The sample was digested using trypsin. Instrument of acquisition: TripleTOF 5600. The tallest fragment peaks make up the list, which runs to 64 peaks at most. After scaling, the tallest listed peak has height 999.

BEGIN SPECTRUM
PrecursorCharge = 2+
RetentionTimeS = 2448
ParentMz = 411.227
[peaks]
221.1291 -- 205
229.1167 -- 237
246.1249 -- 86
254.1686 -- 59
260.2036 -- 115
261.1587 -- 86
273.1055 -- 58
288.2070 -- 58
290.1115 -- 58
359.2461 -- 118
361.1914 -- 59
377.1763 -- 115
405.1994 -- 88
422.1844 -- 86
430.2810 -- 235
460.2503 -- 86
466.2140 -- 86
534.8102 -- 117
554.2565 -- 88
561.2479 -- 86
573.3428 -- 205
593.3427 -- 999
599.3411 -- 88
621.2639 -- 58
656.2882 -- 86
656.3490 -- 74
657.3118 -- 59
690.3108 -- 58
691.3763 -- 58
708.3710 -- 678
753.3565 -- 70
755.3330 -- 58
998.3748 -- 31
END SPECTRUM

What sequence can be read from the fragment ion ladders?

The uncharged mass of the precursor at m/z 411.227 (2+) is 820.439 Da.

y-ion series, C-terminus onward, starting at 19.018 (water plus a proton):
y2 288.2070: +269.1892 = tentatively L/I + R, order unknown
y3 359.2461: +71.0391 = A
y4 430.2810: +71.0349 = A
y5 593.3427: +163.0617 = Y
y6 708.3710: +115.0283 = D
From the last y ion to the intact peptide (MH+): 113.08 = L/I

That gives LDYAA(269.1892 Da); these steps do not settle the rest. Leu and Ile weigh the same, so both are written L.

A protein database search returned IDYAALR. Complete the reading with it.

- LR: calculated 269.185, observed 269.1892
The peptide's calculated mass is 820.444 Da.

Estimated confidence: 99%
Identified fragments: 288.2070 y2 +LR, 359.2461 y3 +A, 430.2810 y4 +A, 593.3427 y5 +Y, 708.3710 y6 +D, 229.1167 b2 +ID